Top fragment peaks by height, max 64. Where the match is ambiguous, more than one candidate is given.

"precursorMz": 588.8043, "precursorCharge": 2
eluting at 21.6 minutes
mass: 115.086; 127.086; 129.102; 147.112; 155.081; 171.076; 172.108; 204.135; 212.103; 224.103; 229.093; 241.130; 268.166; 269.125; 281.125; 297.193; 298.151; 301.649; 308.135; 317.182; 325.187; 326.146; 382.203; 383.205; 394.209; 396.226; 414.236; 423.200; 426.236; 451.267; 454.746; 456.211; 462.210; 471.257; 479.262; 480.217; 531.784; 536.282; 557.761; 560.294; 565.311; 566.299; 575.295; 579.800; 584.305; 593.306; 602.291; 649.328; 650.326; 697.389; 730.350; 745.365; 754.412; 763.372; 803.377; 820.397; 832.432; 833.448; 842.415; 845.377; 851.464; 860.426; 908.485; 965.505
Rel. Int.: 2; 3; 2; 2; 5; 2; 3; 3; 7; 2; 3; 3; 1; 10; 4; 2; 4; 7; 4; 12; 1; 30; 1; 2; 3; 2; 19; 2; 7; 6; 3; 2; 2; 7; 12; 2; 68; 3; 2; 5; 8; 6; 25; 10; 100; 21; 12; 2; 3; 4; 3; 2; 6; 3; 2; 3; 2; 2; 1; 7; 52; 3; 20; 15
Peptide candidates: {"NPGNLYDKAGK": "95%"}
Mods: none; Calculated mass: 1175.5935 Da; Intensity explained: 25%; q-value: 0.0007; Source protein: Dolichyl-diphosphooligosaccharide--protein glycosyltransferase subunit STT3B (STT3B, A0A8D0R8H0); Taxon: Sus scrofa; Observed mass: 1175.594 Da; Order not shown by the fragments: N4-A9
Fragment ions: y1-H2O (129.10); y1 (147.11); y2 (204.14); b2 (212.10); a3 (241.13); b3 (269.13); y8 2+ (454.75); y10 2+ (531.78); precursor-H2O 2+ (579.80); y8 (908.49); y9 (965.51)

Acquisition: Taxon: Sus scrofa. Recorded for this sample: material: vocal fold; treatment: decellularized. For digestion, trypsin was used. Mass spectrometer: Orbitrap Fusion.